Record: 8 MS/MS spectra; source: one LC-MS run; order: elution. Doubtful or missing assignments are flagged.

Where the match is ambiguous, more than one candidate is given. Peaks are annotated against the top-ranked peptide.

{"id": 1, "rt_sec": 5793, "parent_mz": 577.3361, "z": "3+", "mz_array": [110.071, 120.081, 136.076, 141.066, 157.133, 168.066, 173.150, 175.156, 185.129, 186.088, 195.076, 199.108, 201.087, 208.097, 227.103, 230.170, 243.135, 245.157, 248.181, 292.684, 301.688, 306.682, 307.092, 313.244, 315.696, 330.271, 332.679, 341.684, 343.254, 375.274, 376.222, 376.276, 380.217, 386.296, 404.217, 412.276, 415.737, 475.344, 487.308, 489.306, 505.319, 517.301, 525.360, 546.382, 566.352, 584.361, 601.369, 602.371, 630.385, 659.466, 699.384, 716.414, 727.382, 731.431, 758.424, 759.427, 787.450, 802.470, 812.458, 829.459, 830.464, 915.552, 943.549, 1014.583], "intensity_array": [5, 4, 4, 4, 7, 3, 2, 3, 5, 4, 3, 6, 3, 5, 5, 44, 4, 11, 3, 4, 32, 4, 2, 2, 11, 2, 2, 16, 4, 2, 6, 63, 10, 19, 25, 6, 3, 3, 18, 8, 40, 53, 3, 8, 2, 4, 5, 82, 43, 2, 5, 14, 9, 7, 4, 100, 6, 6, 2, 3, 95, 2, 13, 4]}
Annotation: 157.133 is int(AL-CO); 185.129 is int(AL); 186.088 is int(AN); 199.108 is int(PE-CO); 201.087 is int(EA); 227.103 is int(PE); 230.170 is cleaved tag; 243.135 is int(IE); 292.684 is y(3)-H2O 2+; 301.688 is y(3) 2+; 376.222 is a(1); 376.276 is y(1); 404.217 is b(1); 487.308 is y(2)-H2O; 489.306 is a(2); 505.319 is y(2); 517.301 is b(2); 584.361 is y(3)-H2O; 602.371 is y(3); 630.385 is b(3); 699.384 is y(4)-NH3; 716.414 is y(4); 731.431 is a(4); 759.427 is b(4); 787.450 is y(5); 802.470 is a(5); 812.458 is b(5)-H2O; 830.464 is b(5); 915.552 is a(6); 943.549 is b(6); 1014.583 is b(7)
Leading candidate: [+229.1629]-C[+71.0371]IIEALANPEK[+229.1629], probability 90%

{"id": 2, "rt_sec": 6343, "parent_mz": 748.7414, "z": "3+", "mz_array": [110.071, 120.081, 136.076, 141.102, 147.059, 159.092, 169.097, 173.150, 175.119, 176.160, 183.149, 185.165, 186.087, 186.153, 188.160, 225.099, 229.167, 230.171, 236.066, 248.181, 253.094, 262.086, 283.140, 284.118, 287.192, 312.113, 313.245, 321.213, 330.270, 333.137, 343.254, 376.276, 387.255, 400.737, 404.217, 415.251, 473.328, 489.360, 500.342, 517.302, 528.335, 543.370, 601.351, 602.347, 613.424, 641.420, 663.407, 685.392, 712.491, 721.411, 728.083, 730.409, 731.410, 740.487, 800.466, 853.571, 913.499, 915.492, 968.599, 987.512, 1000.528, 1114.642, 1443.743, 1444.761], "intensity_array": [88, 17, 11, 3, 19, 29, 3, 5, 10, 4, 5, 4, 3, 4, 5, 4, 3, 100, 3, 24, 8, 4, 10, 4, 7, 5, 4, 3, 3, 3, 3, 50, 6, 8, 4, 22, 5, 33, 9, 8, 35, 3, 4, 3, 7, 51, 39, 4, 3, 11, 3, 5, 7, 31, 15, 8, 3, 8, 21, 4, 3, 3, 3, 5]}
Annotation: 110.071 is imm H; 159.092 is imm W; 225.099 is int(DH-CO); 230.171 is cleaved tag; 253.094 is int(DH); 284.118 is int(HC[+71.0371]-CO); 287.192 is b(1); 312.113 is int(HC[+71.0371]); 376.276 is y(1); 387.255 is a(2); 400.737 is y(4) 2+; 415.251 is b(2); 489.360 is y(2); 500.342 is a(3); 528.335 is b(3); 613.424 is a(4); 641.420 is b(4); 663.407 is y(3); 712.491 is a(5); 740.487 is b(5); 800.466 is y(4); 853.571 is b(6); 915.492 is y(5); 968.599 is b(7); 1443.743 is b(10)
Leading candidate: [+229.1629]-GQLLVLDC[+71.0371]WDHC[+71.0371]IK[+229.1629] as its M+1 isotope, probability 90%

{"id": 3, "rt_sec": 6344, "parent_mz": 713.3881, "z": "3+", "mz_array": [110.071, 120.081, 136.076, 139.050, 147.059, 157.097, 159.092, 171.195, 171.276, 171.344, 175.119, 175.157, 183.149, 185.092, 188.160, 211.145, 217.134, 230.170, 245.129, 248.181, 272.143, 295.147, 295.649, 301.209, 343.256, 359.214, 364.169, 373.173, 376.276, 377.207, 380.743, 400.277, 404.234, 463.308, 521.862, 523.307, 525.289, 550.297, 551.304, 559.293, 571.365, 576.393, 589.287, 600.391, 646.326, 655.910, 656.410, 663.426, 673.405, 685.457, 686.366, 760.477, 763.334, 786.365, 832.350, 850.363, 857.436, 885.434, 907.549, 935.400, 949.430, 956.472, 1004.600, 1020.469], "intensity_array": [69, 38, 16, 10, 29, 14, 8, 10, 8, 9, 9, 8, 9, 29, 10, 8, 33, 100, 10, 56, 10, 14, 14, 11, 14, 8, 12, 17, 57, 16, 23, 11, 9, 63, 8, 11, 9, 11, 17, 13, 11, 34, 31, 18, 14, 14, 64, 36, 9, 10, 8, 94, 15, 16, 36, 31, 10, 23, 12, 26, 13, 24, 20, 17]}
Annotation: 120.081 is imm F; 230.170 is cleaved tag; 376.276 is y(1); 377.207 is b(1); 380.743 is y(5) 2+; 463.308 is y(2); 525.289 is b(3)-CH4SO; 576.393 is y(3); 589.287 is b(3); 663.426 is y(4); 760.477 is y(5); 763.334 is b(4); 786.365 is b(5)-CH4SO; 832.350 is b(5)-H2O; 850.363 is b(5); 885.434 is b(6)-CH4SO; 907.549 is y(6); 949.430 is b(6); 956.472 is b(7)-CH4SO; 1004.600 is y(7); 1020.469 is b(7)
Leading candidate: [+229.1629]-M[+15.9949]PDC[+71.0371]SVALPFPSISK[+229.1629] as its M+1 isotope, probability 90%

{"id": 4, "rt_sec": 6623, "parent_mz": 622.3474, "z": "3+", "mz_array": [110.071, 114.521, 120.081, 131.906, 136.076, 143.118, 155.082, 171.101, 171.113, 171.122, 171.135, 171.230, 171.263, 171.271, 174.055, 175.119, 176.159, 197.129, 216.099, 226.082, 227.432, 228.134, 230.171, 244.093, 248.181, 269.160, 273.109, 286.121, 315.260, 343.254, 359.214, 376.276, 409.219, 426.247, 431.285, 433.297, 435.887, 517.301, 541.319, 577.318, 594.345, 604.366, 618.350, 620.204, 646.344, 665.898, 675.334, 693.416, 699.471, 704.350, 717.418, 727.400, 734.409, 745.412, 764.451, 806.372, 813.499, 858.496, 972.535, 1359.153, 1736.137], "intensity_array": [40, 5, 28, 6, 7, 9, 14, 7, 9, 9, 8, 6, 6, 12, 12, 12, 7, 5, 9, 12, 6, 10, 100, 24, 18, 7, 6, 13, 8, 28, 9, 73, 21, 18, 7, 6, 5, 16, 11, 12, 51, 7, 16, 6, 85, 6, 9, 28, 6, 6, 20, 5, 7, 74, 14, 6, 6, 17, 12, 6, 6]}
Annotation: 143.118 is int(AV-CO); 171.113 is int(AV); 216.099 is int(NE-CO); 226.082 is int(NE-H2O); 228.134 is int(IN); 230.171 is cleaved tag; 244.093 is int(NE); 315.260 is a(1); 343.254 is b(1); 376.276 is y(1); 517.301 is b(2); 577.318 is y(2)-NH3; 594.345 is y(2); 618.350 is a(3); 646.344 is b(3); 693.416 is y(3); 717.418 is a(4); 727.400 is b(4)-H2O; 745.412 is b(4); 764.451 is y(4); 858.496 is b(5); 972.535 is b(6)
Leading candidate: [+229.1629]-IC[+71.0371]EVINEAVW[+31.9898]K[+229.1629], probability 40%

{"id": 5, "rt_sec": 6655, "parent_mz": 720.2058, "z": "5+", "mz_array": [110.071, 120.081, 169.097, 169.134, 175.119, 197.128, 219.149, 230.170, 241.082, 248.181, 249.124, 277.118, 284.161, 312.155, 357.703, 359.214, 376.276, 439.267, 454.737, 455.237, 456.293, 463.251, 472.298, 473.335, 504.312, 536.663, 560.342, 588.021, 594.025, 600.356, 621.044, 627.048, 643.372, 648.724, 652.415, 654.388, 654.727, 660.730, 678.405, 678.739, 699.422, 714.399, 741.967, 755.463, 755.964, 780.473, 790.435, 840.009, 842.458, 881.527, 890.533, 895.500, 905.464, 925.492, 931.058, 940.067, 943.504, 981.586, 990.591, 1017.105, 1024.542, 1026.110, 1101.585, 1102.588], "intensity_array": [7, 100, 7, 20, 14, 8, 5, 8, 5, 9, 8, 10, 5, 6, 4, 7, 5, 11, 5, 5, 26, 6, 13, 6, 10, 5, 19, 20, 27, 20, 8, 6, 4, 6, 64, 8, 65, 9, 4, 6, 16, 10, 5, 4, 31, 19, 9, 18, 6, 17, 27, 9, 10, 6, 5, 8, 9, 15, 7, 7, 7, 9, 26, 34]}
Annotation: 110.071 is imm H; 120.081 is imm F; 169.097 is int(PA); 175.119 is y(1); 439.267 is y(4)-NH3; 456.293 is y(4); 504.312 is b(9) 3+; 536.663 is b(10) 3+; 560.342 is b(11) 3+; 594.025 is b(12) 3+; 627.048 is b(13) 3+; 660.730 is b(14) 3+; 699.422 is b(8) 2+; 755.964 is b(9) 2+; 840.009 is b(11) 2+; 881.527 is b(12)-H2O 2+; 890.533 is b(12) 2+; 931.058 is b(13)-H2O 2+; 940.067 is b(13) 2+; 981.586 is b(14)-H2O 2+; 990.591 is b(14) 2+; 1017.105 is b(15)-H2O 2+; 1026.110 is b(15) 2+
Leading candidate: TK[TMT6plex]HK[TMT6plex]SEVEIPATVTAFVFEEDGAPVPALR, probability 90%

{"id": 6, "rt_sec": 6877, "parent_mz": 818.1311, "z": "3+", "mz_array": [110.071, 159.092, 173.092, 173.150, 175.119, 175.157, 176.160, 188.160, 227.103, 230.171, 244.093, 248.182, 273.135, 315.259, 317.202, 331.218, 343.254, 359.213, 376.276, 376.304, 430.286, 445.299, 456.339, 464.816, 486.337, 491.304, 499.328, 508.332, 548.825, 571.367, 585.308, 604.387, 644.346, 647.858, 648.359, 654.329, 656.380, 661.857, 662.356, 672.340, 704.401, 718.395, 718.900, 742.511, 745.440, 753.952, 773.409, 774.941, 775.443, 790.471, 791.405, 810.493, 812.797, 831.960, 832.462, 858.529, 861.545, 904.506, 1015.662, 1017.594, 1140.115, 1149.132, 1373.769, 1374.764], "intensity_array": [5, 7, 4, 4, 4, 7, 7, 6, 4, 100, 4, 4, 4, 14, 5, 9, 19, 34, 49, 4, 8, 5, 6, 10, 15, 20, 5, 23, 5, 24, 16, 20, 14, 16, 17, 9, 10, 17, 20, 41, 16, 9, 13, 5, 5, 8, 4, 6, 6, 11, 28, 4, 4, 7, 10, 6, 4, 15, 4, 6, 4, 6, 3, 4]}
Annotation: 159.092 is imm W; 230.171 is cleaved tag; 315.259 is a(1); 343.254 is b(1); 376.276 is y(1); 456.339 is b(2); 464.816 is b(4) 2+; 491.304 is y(2); 571.367 is b(3); 604.387 is y(3); 661.857 is b(7) 2+; 662.356 is b(7) 2+ 13C; 718.395 is b(8) 2+; 718.900 is b(8) 2+ 13C; 774.941 is b(9) 2+; 775.443 is b(9) 2+ 13C; 790.471 is y(4); 831.960 is b(10) 2+; 832.462 is b(10) 2+ 13C; 904.506 is y(5); 1017.594 is y(6); 1373.769 is y(9); 1374.764 is y(9) 13C
Leading candidate: [+229.1629]-ILDK[+229.1629]C[+47.9847]NEIINWLDK[+229.1629], probability 40%

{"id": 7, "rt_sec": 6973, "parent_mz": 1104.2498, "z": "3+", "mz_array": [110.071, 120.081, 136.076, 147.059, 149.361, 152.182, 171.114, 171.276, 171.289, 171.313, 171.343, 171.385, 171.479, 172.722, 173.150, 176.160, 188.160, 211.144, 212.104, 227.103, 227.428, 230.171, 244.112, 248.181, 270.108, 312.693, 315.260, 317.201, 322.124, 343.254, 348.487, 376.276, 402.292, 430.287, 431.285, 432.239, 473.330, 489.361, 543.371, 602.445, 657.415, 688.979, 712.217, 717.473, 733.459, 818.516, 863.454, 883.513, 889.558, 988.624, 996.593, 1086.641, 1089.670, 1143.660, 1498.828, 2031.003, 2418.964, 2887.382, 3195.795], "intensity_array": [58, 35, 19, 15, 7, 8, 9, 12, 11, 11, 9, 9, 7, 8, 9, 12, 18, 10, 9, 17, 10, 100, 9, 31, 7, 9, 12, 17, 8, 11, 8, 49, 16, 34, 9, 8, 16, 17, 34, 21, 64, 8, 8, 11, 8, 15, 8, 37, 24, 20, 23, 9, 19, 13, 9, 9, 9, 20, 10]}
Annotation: 110.071 is imm H; 120.081 is imm F; 136.076 is imm Y; 171.114 is int(VA); 212.104 is int(NP); 227.103 is int(PE); 230.171 is cleaved tag; 317.201 is b(1); 322.124 is int(FC[+71.0371]); 376.276 is y(1); 402.292 is a(2); 430.287 is b(2); 489.361 is y(2); 543.371 is b(3); 602.445 is y(3); 657.415 is b(4); 717.473 is y(4); 818.516 is y(5); 883.513 is b(6); 889.558 is y(6); 988.624 is y(7); 996.593 is b(7); 1089.670 is y(8); 1143.660 is b(8)
Leading candidate: [+229.1629]-SLINPEIFC[+71.0371]FADYPC[+71.0371]HTVATDILK[+229.1629], probability 90%

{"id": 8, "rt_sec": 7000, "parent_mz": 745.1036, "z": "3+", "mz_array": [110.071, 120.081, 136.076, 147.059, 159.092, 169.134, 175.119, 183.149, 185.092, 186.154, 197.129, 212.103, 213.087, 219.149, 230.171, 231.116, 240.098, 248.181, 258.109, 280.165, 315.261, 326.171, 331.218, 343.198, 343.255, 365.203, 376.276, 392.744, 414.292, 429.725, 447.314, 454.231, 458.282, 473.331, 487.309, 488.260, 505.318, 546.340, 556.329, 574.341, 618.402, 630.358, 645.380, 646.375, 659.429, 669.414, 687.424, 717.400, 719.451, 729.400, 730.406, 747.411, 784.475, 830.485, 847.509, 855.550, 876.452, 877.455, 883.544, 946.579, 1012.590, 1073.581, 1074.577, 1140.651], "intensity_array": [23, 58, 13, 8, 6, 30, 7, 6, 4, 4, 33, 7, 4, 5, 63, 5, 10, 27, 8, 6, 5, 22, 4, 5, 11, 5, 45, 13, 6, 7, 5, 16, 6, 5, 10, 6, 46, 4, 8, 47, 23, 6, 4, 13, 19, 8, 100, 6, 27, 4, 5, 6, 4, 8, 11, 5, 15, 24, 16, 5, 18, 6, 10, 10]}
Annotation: 120.081 is imm F; 169.134 is int(PV-CO); 197.129 is int(PV); 230.171 is cleaved tag; 240.098 is int(EQ-H2O); 258.109 is int(EQ); 315.261 is a(1); 326.171 is int(PVE); 343.198 is int(QTL); 343.255 is b(1); 376.276 is y(1); 454.231 is int(PVEQ); 487.309 is b(3); 505.318 is y(2); 556.329 is b(4)-H2O; 574.341 is b(4); 618.402 is y(3); 659.429 is a(5); 669.414 is b(5)-H2O; 687.424 is b(5); 719.451 is y(4); 784.475 is b(6); 830.485 is y(12) 2+; 847.509 is y(5); 855.550 is a(7); 883.544 is b(7); 946.579 is y(6); 1012.590 is b(8); 1140.651 is b(9)
Leading candidate: [TMT6plex]-LSGSIPVEQFVQTLEK[TMT6plex], probability 99%

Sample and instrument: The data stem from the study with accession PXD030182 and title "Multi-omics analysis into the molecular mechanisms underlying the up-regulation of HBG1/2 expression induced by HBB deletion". The sample originates from Homo sapiens. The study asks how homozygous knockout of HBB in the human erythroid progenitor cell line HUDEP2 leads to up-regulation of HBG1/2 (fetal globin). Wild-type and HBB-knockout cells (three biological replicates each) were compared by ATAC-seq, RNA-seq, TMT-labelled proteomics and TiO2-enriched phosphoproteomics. FASP trypsin digestion, 6-plex TMT labelling, HPLC peptide fractionation, TiO2 phosphopeptide enrichment; nano-LC (EASY-nLC 1000) C18 gradient with formic acid/acetonitrile, Orbitrap Exploris 480, DDA top-15 HCD. Experimental condition: strain: HUDEP2; material: cells; mixed conditions: wild type and HBB knockout. For digestion, trypsin was used. The fragmentation method was HCD.